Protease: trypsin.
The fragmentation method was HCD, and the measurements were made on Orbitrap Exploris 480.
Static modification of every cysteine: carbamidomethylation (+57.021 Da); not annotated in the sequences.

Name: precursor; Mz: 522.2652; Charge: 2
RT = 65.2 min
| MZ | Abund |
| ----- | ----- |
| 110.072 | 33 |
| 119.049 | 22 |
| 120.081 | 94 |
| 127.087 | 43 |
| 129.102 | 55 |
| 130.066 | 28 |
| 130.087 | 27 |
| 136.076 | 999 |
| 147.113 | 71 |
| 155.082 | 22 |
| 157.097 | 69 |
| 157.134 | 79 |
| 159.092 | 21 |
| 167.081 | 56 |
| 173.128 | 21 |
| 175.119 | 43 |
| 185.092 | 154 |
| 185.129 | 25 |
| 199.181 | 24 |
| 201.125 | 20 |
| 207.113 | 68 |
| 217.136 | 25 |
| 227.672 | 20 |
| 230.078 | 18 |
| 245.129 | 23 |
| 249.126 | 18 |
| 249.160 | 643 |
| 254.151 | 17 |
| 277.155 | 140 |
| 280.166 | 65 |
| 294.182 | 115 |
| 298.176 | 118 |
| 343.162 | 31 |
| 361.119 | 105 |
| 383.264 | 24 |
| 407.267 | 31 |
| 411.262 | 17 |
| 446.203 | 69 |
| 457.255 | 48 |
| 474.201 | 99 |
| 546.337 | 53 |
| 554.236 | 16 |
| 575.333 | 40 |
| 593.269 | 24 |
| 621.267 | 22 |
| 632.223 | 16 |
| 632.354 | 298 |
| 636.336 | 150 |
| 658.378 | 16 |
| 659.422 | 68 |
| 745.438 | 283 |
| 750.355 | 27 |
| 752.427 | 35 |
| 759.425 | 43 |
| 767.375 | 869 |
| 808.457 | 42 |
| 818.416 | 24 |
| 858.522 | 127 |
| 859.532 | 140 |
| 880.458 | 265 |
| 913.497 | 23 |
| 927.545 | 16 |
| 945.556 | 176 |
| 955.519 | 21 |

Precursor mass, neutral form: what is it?
1042.516 Da, calculated as (m/z − 1.00728) × 2.

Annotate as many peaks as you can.
147.11 → y_1
294.18 → y_2
407.27 → y_3
636.34 → y_5
767.38 → y_6
880.46 → y_7
277.16 → b_2
750.36 → b_6
129.10 → y_1-H2O
130.09 → y_1-NH3
249.16 → a_2
230.08 → internal DN
343.16 → internal DNL
361.12 → internal MDN
474.20 → internal LMDN
120.08 → F immonium
136.08 → Y immonium

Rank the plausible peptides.
YLMDNLFK (confidence 99%)

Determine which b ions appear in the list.
b2 and b6.

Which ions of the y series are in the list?
y1, y2, y3, y5, y6 and y7.

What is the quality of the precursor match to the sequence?
By calculation the m/z is 522.2652, which means an error of +0.1 ppm.